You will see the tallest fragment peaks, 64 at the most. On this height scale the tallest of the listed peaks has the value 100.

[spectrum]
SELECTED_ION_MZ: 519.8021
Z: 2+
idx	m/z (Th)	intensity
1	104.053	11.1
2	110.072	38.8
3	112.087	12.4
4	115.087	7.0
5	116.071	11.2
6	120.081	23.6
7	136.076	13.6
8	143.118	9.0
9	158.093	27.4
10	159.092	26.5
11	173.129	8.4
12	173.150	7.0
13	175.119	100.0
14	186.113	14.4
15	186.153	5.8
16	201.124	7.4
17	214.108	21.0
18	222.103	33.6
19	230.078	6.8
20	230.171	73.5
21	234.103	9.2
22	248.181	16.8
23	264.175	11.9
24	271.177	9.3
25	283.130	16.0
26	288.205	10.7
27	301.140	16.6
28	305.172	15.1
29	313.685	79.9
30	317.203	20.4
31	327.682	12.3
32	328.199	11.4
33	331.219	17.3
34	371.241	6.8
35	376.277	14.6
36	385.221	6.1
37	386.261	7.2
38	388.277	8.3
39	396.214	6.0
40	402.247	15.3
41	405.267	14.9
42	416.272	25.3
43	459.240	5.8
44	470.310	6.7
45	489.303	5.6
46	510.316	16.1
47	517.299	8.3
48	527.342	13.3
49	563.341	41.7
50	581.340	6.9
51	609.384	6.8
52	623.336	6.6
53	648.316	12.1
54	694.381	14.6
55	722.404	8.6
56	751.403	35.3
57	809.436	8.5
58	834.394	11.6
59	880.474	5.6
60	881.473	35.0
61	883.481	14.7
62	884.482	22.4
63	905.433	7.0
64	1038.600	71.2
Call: [TMT6plex]-SVFMGLR, 95%
Monoisotopic mass: 1037.5895 Da; Precursor error: +0.2 ppm; Intensity explained: 44%; Backbone bonds with an ion: 6 of 6; Measured neutral mass: 1037.590 Da; Stretches of unproven order: none
Ion assignments: y1 (175.119), y2 (288.205), y5 (623.336), y6 (722.404), b1 (317.203), b2 (416.272), b3 (563.341), b4 (694.381), b5 (751.403), y1-NH3 (158.093), y2-NH3 (271.177), y3-NH3 (328.199), y4-NH3 (459.240), a2 (388.277), parent (1038.600), M immonium (104.053), R-NH3 immonium (112.087), F immonium (120.081), whole tag (230.171)

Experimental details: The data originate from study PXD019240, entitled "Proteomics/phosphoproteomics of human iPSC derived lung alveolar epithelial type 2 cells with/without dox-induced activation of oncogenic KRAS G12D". The sample was prepared from Homo sapiens. Conditions of this sample: strain: iPSC line with NKX2-1 GFP and SFTPC tdTomato reporters; material: iPSC-derived alveolar epithelial type 2 cells; genotype: doxycycline-inducible KRAS G12D in AAVS1; extract: whole proteome; tmt mix: doxycycline vs vehicle. The digest was prepared with trypsin. Data acquired on Q Exactive HF-X. The peak lists were processed by MaxQuant, which moves fragments of known charge to their 1+ m/z.